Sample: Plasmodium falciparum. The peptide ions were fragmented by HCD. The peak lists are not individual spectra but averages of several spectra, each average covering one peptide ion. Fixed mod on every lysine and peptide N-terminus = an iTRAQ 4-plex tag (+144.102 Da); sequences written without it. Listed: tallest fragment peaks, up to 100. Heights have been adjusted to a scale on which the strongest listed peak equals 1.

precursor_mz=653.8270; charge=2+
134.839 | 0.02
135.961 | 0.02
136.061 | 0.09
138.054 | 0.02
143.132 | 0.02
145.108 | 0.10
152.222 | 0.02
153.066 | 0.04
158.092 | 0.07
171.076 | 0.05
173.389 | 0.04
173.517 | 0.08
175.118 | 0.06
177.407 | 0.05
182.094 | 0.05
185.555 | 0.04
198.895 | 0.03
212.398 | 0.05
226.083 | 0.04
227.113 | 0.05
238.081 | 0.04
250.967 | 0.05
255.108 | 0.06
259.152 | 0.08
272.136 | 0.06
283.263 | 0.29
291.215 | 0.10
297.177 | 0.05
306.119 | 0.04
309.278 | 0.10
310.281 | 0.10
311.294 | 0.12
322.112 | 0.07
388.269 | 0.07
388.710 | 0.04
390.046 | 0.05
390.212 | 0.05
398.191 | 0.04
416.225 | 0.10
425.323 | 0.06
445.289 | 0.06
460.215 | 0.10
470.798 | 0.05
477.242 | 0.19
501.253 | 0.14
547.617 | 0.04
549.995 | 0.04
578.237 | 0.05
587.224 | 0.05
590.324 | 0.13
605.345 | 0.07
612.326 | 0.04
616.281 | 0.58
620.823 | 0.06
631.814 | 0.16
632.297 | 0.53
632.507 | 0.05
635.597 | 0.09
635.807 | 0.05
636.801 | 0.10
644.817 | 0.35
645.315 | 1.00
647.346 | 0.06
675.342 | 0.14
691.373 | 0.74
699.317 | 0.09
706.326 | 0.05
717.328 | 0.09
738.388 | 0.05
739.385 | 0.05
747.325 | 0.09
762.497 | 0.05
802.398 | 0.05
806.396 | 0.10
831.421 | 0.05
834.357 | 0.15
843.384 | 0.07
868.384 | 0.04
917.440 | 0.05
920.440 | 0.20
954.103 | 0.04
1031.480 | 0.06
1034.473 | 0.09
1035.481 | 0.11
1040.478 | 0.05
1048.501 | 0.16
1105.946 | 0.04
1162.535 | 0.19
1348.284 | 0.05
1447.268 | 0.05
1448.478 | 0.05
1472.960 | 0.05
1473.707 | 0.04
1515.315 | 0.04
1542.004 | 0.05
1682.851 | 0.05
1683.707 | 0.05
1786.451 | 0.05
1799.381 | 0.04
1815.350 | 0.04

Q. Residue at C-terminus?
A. Arginine (R).

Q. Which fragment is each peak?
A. 175.118 = y1 +R, 390.212 = y3 +TN, 477.242 = y4 +S, 590.324 = y5 +L, 691.373 = y6 +T, 806.396 = y7 +D, 920.440 = y8 +N, 1048.501 = y9 +Q, 259.152 = b1 +N, 501.253 = b3 +QN, 616.281 = b4 +D, 717.328 = b5 +T, 917.440 = b7 +LS, 158.092 = y1-NH3, 272.136 = y2-NH3, 460.215 = y4-NH3, 1031.480 = y9-NH3, 699.317 = b5-H2O, 644.817 = prec-H2O^2, 645.315 = prec-NH3^2, 145.108 = cleaved tag

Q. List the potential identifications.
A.
1) NQNDTLSTNR, 0.99

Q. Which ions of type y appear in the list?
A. y1, y3, y4, y5, y6, y7, y8 and y9.

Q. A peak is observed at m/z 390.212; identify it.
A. Ion: y3. m/z: 390.212. Corresponds to the last 3 residues (TNR), charge 1+.